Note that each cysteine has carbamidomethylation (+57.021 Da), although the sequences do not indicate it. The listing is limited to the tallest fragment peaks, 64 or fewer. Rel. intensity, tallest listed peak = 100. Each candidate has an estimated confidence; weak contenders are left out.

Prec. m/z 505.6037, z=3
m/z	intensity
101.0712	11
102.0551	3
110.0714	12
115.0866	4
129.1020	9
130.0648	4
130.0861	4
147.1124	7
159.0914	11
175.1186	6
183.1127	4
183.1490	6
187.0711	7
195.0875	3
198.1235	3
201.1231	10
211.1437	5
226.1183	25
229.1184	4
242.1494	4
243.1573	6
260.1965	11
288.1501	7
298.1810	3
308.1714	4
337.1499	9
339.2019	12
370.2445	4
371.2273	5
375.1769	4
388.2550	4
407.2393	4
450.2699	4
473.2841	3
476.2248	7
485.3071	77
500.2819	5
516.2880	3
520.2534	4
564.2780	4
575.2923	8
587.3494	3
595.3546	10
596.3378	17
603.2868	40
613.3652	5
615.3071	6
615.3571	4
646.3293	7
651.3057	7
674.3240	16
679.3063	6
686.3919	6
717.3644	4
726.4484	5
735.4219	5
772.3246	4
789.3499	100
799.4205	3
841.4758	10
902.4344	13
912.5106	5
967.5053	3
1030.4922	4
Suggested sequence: RW(+31.99)EVADLQPQLK
Estimated confidence: 85%
PTMs: dioxidation on W2 | Bond coverage: 9 of 11 | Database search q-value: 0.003 | Source protein: Cytochrome b-c1 complex subunit 2, mitochondrial (UQCRC2, P22695) | Organism: Homo sapiens | Neutral mass: 1513.789 Da | Order taken from the database: R1-W2, E3-V4
Fragment ions:
101.0712	11	imm(Q)
102.0551	3	imm(E)
110.0714	12	none
115.0866	4	none
129.1020	9	y1-H2O+
130.0648	4	none
130.0861	4	y1-NH3+
147.1124	7	y1+
159.0914	11	imm(W)
175.1186	6	none
183.1127	4	none
183.1490	6	none
187.0711	7	internal AD
195.0875	3	none
198.1235	3	internal QP-CO
201.1231	10	internal EV-CO
211.1437	5	none
226.1183	25	internal QP
229.1184	4	internal EV
242.1494	4	internal LQ
243.1573	6	y4++
260.1965	11	y2+
288.1501	7	none
298.1810	3	none
308.1714	4	none
337.1499	9	none
339.2019	12	internal LQP
370.2445	4	y3-H2O+
371.2273	5	y3-NH3+
375.1769	4	b2+
388.2550	4	y3+
407.2393	4	none
450.2699	4	none
473.2841	3	none
476.2248	7	a3+
485.3071	77	y4+
500.2819	5	none
516.2880	3	none
520.2534	4	none
564.2780	4	b9++
575.2923	8	a4+
587.3494	3	none
595.3546	10	none
596.3378	17	y5-NH3+
603.2868	40	b4+
613.3652	5	y5+
615.3071	6	none
615.3571	4	none
646.3293	7	a5+
651.3057	7	none
674.3240	16	b5+
679.3063	6	none
686.3919	6	none
717.3644	4	none
726.4484	5	y6+
735.4219	5	none
772.3246	4	b6-NH3+
789.3499	100	b6+
799.4205	3	none
841.4758	10	y7+
902.4344	13	b7+
912.5106	5	y8+
967.5053	3	none
1030.4922	4	b8+

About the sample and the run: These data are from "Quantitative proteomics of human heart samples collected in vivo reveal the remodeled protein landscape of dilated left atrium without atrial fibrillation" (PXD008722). Sampled organism(s): Homo sapiens. Protease for the digest: trypsin. Measured on Q Exactive (HCD).